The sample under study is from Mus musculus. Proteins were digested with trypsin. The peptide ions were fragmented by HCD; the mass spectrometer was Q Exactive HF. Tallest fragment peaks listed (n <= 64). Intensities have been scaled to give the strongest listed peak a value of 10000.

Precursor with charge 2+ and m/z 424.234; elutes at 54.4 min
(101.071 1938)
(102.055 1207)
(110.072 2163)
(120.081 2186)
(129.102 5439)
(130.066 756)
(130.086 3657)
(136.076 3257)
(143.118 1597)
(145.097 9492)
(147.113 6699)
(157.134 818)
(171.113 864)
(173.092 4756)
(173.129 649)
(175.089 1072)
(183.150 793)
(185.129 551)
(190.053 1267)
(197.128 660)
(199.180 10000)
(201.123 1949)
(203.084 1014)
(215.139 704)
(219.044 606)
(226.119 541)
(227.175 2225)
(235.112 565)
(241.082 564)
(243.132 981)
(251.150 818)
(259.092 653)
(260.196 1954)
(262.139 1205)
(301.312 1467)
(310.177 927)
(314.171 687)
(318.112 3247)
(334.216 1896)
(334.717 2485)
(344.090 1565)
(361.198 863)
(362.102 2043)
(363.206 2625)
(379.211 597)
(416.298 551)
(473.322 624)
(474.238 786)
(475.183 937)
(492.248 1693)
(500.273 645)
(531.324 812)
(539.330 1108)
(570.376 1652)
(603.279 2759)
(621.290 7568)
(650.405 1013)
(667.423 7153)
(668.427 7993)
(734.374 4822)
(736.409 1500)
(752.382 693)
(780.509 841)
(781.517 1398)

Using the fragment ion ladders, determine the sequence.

Taking the precursor at m/z 424.234 with its charge of 2+, we get a neutral mass of 846.453 Da.

y ions in order from the C-terminus, measured from water plus a proton (19.018):
y1 147.113: +128.095 = K
y2 260.196: +113.083 = L/I
y3 363.206: +103.010 = C
y4 492.248: +129.042 = E
y5 621.290: +129.042 = E
y6 734.374: +113.084 = L/I
Subtract the last y ion from the whole peptide (MH+): 113.09 = L/I

LLEECLK, calculated mass 846.452 Da, is the peptide that was matched. The steps do not tell L from I, so the letters chosen there are not shown by the ladders.

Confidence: near certain, 99%
Ion assignments: 102.055 = imm(E), 129.102 = y(1)-H2O, 130.086 = y(1)-NH3, 147.113 = y(1), 199.180 = a(2), 227.175 = b(2), 260.196 = y(2), 344.090 = EEC-H2O internal, 362.102 = EEC internal, 363.206 = y(3), 474.238 = y(4)-H2O, 475.183 = LEEC internal, 492.248 = y(4), 603.279 = y(5)-H2O, 621.290 = y(5), 734.374 = y(6)